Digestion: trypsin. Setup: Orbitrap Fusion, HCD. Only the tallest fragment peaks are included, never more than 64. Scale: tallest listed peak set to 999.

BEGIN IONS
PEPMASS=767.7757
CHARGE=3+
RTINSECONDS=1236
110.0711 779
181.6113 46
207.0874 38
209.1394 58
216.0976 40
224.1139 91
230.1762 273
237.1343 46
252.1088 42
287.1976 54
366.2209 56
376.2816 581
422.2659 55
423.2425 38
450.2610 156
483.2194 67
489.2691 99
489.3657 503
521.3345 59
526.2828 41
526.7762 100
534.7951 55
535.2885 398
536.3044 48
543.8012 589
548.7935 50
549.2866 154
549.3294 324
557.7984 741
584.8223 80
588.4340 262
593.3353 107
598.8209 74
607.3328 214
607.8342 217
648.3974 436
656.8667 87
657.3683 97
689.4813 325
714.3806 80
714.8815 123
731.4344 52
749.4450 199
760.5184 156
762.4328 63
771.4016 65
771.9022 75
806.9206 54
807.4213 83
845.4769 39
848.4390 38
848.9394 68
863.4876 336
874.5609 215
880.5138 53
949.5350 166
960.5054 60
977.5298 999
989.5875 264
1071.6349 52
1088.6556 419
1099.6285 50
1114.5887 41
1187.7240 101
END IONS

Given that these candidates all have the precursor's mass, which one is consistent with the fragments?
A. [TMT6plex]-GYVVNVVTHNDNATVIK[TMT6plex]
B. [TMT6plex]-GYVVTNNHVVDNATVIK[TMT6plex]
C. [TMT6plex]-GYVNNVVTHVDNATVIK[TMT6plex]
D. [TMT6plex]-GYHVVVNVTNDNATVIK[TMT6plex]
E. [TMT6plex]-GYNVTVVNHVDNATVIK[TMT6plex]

Candidate B, [TMT6plex]-GYVVTNNHVVDNATVIK[TMT6plex]. b and y ions that find a matching peak: 15 for A, 22 for B, 15 for C, 13 for D and 15 for E.

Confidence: very high
Peak annotations:
m/z 376.2816: y1+ +K[TMT6plex]
m/z 489.3657: y2+ +I
m/z 588.4340: y3+ +V
m/z 689.4813: y4+ +T
m/z 760.5184: y5+ +A
m/z 874.5609: y6+ +N
m/z 989.5875: y7+ +D
m/z 1088.6556: y8+ +V
m/z 1187.7240: y9+ +V
m/z 450.2610: b2+ +[TMT6plex]-GY
m/z 549.3294: b3+ +V
m/z 648.3974: b4+ +V
m/z 749.4450: b5+ +T
m/z 863.4876: b6+ +N
m/z 977.5298: b7+ +N
m/z 1114.5887: b8+ +H
m/z 557.7984: b8++
m/z 607.3328: b9++ +V
m/z 656.8667: b10++ +V
m/z 714.3806: b11++ +D
m/z 771.4016: b12++ +N
m/z 806.9206: b13++ +A
m/z 1071.6349: y8-NH3+
m/z 731.4344: b5-H2O+
m/z 845.4769: b6-H2O+
m/z 960.5054: b7-NH3+
m/z 548.7935: b8-H2O++
m/z 549.2866: b8-NH3++
m/z 598.8209: b9-NH3++
m/z 848.4390: b14-H2O++
m/z 848.9394: b14-NH3++
m/z 422.2659: a2+
m/z 521.3345: a3+
m/z 949.5350: a7+
m/z 209.1394: int(HV-CO)
m/z 216.0976: int(TN)
m/z 224.1139: int(NH-CO)
m/z 237.1343: int(HV)
m/z 252.1088: int(NH)
m/z 110.0711: Imm-H
m/z 607.8342: b9++ 13C
m/z 657.3683: b10++ 13C
m/z 714.8815: b11++ 13C
m/z 771.9022: b12++ 13C
m/z 807.4213: b13++ 13C